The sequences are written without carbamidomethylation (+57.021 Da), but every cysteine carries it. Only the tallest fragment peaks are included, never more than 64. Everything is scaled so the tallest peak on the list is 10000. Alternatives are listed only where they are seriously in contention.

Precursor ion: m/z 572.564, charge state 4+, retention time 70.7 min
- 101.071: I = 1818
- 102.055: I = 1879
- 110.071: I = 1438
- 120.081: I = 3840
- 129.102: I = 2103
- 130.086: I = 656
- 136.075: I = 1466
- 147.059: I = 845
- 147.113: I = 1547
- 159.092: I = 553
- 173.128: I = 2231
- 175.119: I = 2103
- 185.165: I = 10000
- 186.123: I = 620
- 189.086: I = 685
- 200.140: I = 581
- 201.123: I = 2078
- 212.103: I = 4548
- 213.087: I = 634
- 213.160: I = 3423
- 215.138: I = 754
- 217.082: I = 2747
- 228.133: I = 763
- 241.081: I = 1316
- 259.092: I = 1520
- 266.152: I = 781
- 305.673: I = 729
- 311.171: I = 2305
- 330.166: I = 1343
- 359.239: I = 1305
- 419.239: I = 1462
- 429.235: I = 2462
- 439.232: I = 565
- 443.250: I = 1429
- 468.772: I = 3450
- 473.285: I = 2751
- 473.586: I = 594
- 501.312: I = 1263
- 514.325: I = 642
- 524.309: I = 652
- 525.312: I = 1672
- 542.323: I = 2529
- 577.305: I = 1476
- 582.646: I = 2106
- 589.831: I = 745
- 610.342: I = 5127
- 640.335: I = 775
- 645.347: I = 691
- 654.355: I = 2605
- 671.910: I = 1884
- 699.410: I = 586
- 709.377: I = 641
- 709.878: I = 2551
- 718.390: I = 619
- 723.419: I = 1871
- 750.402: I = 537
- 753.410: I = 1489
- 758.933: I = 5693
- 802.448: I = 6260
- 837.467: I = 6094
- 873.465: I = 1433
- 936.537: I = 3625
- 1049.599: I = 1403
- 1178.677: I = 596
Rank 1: LVTDLPNVQEEIVNIHNALR
Probability: 99%
Could also be: none
Modifications: none
Formula: C100H167N29O32
Backbone bonds with an ion: 15 of 19
Taxon: Homo sapiens
Precursor neutral mass: 2286.227 Da
Interpreted peaks:
- 101.07: imm. Q
- 102.06: imm. E
- 110.07: imm. H
- 173.13: internal-VT-CO
- 175.12: y1+
- 185.17: a2+
- 189.09: internal-TD-CO
- 200.14: internal-VQ-CO
- 201.12: internal-VT
- 212.10: internal-PN
- 213.16: b2+
- 217.08: internal-TD
- 228.13: internal-VQ
- 241.08: internal-EE-H2O
- 259.09: internal-EE
- 305.67: y5++
- 311.17: internal-PNV
- 330.17: internal-TDL
- 359.24: y3+
- 419.24: y7++
- 429.24: b4+
- 439.23: internal-PNVQ
- 468.77: y8++
- 473.29: y4+
- 514.33: a5+
- 524.31: b5-H2O+
- 525.31: y9++
- 542.32: b5+
- 582.65: y15+++
- 589.83: y10++
- 610.34: y5+
- 645.35: y11-H2O++
- 654.36: y11++
- 709.38: y12-H2O++
- 709.88: y12-NH3++
- 718.39: y12++
- 723.42: y6+
- 753.41: b7+
- 837.47: y7+
- 873.47: y15++
- 936.54: y8+
- 1178.68: y10+

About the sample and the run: The sample was obtained from Homo sapiens. Recorded for this sample: material: ejaculated spermatozoa. Protein cleavage by trypsin. Fragmentation used: HCD.